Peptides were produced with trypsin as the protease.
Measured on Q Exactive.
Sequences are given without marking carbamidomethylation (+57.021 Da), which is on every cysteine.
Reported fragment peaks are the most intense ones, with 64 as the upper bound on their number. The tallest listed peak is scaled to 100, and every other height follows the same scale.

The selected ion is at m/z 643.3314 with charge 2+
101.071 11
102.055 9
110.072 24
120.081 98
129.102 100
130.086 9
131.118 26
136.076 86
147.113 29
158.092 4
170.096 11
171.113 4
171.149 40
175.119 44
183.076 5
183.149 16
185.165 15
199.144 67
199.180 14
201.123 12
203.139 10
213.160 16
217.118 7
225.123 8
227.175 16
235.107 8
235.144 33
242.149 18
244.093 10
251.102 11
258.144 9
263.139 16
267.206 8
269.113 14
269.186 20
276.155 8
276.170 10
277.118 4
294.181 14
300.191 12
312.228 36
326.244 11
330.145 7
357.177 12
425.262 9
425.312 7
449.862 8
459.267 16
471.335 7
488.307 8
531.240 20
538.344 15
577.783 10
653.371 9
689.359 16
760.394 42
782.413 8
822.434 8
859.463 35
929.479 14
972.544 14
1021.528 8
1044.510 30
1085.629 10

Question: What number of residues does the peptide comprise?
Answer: Residues: 10.

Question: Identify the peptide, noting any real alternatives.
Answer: LQDFEDILHR
Confidence in the match: firm, 99%

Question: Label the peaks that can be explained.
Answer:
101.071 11 immonium Q
102.055 9 immonium E
110.072 24 immonium H
120.081 98 immonium F
129.102 100 unassigned
130.086 9 unassigned
131.118 26 unassigned
136.076 86 unassigned
147.113 29 unassigned
158.092 4 y1-NH3+
170.096 11 unassigned
171.113 4 unassigned
171.149 40 unassigned
175.119 44 y1+
183.076 5 unassigned
183.149 16 unassigned
185.165 15 unassigned
199.144 67 unassigned
199.180 14 unassigned
201.123 12 unassigned
203.139 10 unassigned
213.160 16 unassigned
217.118 7 unassigned
225.123 8 b2-NH3+
227.175 16 unassigned
235.107 8 unassigned
235.144 33 unassigned
242.149 18 b2+
244.093 10 unassigned
251.102 11 unassigned
258.144 9 unassigned
263.139 16 unassigned
267.206 8 unassigned
269.113 14 unassigned
269.186 20 unassigned
276.155 8 unassigned
276.170 10 unassigned
277.118 4 unassigned
294.181 14 unassigned
300.191 12 unassigned
312.228 36 unassigned
326.244 11 unassigned
330.145 7 unassigned
357.177 12 b3+
425.262 9 y3+
425.312 7 unassigned
449.862 8 unassigned
459.267 16 unassigned
471.335 7 unassigned
488.307 8 unassigned
531.240 20 unassigned
538.344 15 y4+
577.783 10 y9-H2O++
653.371 9 y5+
689.359 16 unassigned
760.394 42 unassigned
782.413 8 y6+
822.434 8 unassigned
859.463 35 unassigned
929.479 14 y7+
972.544 14 unassigned
1021.528 8 unassigned
1044.510 30 y8+
1085.629 10 unassigned

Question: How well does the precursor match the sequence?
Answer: The calculated m/z equals 643.3304; accordingly, the error equals +1.6 ppm.

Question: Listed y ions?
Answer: y1, y3, y4, y5, y6, y7 and y8.